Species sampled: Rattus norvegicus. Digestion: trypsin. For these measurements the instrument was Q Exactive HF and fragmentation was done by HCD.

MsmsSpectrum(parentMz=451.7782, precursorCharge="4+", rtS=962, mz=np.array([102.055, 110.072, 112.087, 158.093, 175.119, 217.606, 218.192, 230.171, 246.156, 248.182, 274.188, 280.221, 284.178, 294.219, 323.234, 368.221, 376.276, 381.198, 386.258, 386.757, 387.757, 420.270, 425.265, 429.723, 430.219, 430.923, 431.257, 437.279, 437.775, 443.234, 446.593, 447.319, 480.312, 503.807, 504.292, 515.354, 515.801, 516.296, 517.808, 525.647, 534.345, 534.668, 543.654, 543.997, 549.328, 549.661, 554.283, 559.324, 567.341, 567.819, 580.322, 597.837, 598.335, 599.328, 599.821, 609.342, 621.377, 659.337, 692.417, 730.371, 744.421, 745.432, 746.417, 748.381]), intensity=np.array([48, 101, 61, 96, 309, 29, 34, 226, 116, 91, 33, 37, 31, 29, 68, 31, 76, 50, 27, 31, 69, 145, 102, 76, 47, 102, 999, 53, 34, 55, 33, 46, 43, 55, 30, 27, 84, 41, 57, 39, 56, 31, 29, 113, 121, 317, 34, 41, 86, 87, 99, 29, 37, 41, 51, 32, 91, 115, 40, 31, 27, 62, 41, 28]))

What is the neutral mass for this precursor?
In daltons, 1803.084, from (m/z − 1.00728) × 4.

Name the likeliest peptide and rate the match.
[+229.1629]-K[+229.1629]ANEEELK[+229.1629]R [90%]

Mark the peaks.
102.06 immonium E | 112.09 immonium R-NH3 | 158.09 y1-NH3 | 175.12 y1 | 230.17 tag ion | 294.22 b1(2+) | 323.23 y3(2+) | 386.76 b3(2+) | 387.76 y4(2+) | 515.35 y2-NH3 | 515.80 b5(2+) | 544.00 b8(3+) | 580.32 b6(2+) | 609.34 y8(2+)